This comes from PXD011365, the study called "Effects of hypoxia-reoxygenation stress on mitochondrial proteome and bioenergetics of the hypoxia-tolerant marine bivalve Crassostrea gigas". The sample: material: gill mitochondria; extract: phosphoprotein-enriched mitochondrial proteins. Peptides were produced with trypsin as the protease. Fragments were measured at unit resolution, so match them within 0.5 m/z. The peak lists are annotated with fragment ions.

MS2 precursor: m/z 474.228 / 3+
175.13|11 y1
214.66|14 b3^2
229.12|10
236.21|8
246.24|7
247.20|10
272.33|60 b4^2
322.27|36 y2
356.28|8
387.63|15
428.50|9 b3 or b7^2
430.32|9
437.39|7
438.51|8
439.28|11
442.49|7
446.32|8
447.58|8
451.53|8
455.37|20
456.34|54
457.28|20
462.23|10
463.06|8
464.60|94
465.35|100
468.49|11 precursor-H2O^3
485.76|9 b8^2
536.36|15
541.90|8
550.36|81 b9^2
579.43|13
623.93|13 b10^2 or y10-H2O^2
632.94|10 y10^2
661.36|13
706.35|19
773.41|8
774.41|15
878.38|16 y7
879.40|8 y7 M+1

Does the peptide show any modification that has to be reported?
No, none to report.

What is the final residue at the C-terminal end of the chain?
The residue is arginine (R).

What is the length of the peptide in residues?
Length: 11 residues.

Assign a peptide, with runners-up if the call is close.
RRDDNAQNEFR, confident